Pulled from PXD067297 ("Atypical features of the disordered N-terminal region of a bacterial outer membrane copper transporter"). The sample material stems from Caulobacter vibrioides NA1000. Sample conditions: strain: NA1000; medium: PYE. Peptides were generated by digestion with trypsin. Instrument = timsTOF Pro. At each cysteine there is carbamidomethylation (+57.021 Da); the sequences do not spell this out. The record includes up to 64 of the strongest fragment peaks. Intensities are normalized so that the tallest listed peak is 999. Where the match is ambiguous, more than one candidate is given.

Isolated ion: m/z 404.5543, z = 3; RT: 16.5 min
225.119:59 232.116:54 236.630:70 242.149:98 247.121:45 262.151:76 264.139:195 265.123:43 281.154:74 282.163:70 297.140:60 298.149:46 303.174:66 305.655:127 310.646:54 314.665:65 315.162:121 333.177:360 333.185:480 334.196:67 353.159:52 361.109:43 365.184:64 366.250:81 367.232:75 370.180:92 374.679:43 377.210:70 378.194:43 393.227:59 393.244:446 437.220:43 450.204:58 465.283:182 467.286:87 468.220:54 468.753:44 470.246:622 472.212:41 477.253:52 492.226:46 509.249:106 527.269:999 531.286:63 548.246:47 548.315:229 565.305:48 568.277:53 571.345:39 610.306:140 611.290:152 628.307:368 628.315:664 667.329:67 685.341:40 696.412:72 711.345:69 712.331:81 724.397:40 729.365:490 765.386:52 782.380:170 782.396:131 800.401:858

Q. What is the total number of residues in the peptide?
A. 12 residues.

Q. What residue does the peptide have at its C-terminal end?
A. Arginine, i.e. R.

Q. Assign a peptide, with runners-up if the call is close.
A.
  QLGLATTGHASR 0.99

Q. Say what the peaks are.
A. y2 = 262.15, y3 = 333.19, y4 = 470.25, y5 = 527.27, y5^2 = 264.14, y6 = 628.32, y6^2 = 314.67, y7 = 729.37, y7^2 = 365.18, y8 = 800.40, b2 = 242.15, y5-H2O = 509.25, y6-H2O = 610.31, y6-NH3 = 611.29, y6-H2O^2 = 305.66, y7-H2O = 711.35, y7-NH3 = 712.33, y8-H2O = 782.40, b5-H2O = 465.28, b8-H2O = 724.40, int. GHAS = 353.16

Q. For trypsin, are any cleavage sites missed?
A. The peptide contains none.

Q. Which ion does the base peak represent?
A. m/z 527.269 is assigned as y5, that is, the last 5 residues (GHASR), charge 1+.

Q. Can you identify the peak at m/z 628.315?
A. The annotation at m/z 628.315 is y6, which stands for the last 6 residues (TGHASR), charge 1+.

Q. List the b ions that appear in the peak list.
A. b2.